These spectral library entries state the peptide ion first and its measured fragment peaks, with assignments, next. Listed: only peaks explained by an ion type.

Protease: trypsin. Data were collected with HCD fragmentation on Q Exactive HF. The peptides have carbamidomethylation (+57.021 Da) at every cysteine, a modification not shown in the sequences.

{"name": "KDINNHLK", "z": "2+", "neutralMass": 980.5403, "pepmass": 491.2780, "msms": [[101.108,0.09,"a1"],[110.072,0.39,"Imm-H"],[129.102,1.00,"y1-H2O"],[130.086,0.39,"y1-NH3"],[147.113,0.57,"y1"],[226.119,0.13,"b2-H2O"],[227.103,0.14,"b2-NH3"],[251.150,0.08,"internal-HL"],[260.196,0.08,"y2"],[361.682,0.07,"b6 2+"],[366.150,0.08,"internal-NNH"],[397.256,0.08,"y3"],[482.766,0.15,"prec-NH3 2+"],[568.276,0.05,"b5-NH3"],[625.343,0.18,"y5"],[722.351,0.12,"b6"],[738.424,0.14,"y6"],[836.424,0.11,"y7-NH3"],[853.452,0.31,"y7"]]}
ID confidence: 99%

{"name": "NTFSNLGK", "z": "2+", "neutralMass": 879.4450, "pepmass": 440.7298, "msms": [[120.081,1.00,"Imm-F"],[129.102,0.24,"y1-H2O"],[130.086,0.16,"y1-NH3"],[147.113,0.17,"y1"],[186.123,0.07,"y2-H2O"],[188.103,0.34,"a2"],[198.087,0.07,"b2-H2O"],[199.071,0.04,"b2-NH3"],[200.139,0.04,"internal-NL-CO"],[202.083,0.10,"internal-SN"],[204.134,0.33,"y2"],[216.098,0.13,"b2"],[228.135,0.04,"internal-NL"],[317.218,0.16,"y3"],[331.140,0.04,"internal-FSN-H2O"],[349.151,0.10,"internal-FSN"],[431.262,0.07,"y4"],[501.270,0.04,"y5-NH3"],[518.294,0.39,"y5"],[665.361,0.28,"y6"],[766.410,0.03,"y7"]]}
ID confidence: 99%

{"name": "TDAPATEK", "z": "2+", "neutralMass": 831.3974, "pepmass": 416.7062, "msms": [[101.108,0.08,"Imm-K"],[129.103,1.00,"y1-H2O"],[130.087,0.21,"y1-NH3"],[141.103,0.15,"internal-AP-CO"],[145.098,0.19,"internal-AT-CO"],[147.113,0.40,"y1"],[169.097,0.16,"internal-AP"],[173.092,0.05,"internal-AT"],[189.087,0.51,"a2"],[199.072,0.06,"b2-H2O"],[217.082,1.00,"b2"],[240.135,0.06,"internal-APA"],[252.134,0.07,"internal-PAT-H2O"],[258.146,0.11,"y2-H2O"],[270.111,0.05,"b3-H2O"],[270.145,0.09,"internal-PAT"],[273.151,0.30,"y5 2+"],[276.155,0.11,"y2"],[288.119,0.08,"b3"],[377.204,0.27,"y3"],[399.188,0.12,"internal-PATE"],[448.240,0.17,"y4"],[527.281,0.10,"y5-H2O"],[545.294,0.65,"y5"],[616.331,0.45,"y6"],[713.346,0.05,"y7-H2O"],[731.362,0.30,"y7"]]}
ID confidence: 99%

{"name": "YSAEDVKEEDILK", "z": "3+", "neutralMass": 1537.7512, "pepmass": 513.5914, "msms": [[102.056,0.03,"Imm-E"],[129.102,0.20,"y1-H2O"],[130.087,0.09,"y1-NH3"],[131.082,0.07,"internal-SA-CO"],[136.076,1.00,"Imm-Y"],[147.113,0.17,"y1"],[159.077,0.08,"internal-SA"],[173.092,0.03,"internal-AE-CO"],[201.087,0.03,"internal-AE"],[223.108,0.14,"a2"],[227.065,0.01,"internal-ED-H2O"],[233.092,0.03,"b2-H2O"],[245.077,0.05,"internal-ED"],[251.103,0.05,"b2"],[260.197,0.08,"y2"],[288.119,0.02,"internal-SAE"],[304.130,0.02,"b3-H2O"],[316.114,0.05,"internal-AED"],[373.281,0.03,"y3"],[374.121,0.01,"internal-EED"],[387.187,0.01,"internal-KEE"],[403.145,0.04,"internal-SAED"],[437.748,0.04,"y7 2+"],[487.203,0.01,"internal-EEDI"],[487.283,0.05,"y8 2+"],[488.306,0.02,"y4"],[502.215,0.02,"internal-KEED"],[544.796,0.03,"y9 2+"],[600.311,0.03,"y10-H2O 2+"],[609.315,0.03,"y10 2+"],[617.350,0.03,"y5"],[644.835,0.07,"y11 2+"],[688.351,0.14,"y12 2+"],[728.387,0.03,"y6-H2O"],[746.392,0.09,"y6"],[874.486,0.06,"y7"],[973.555,0.02,"y8"],[1088.577,0.02,"y9"]]}
ID confidence: 99%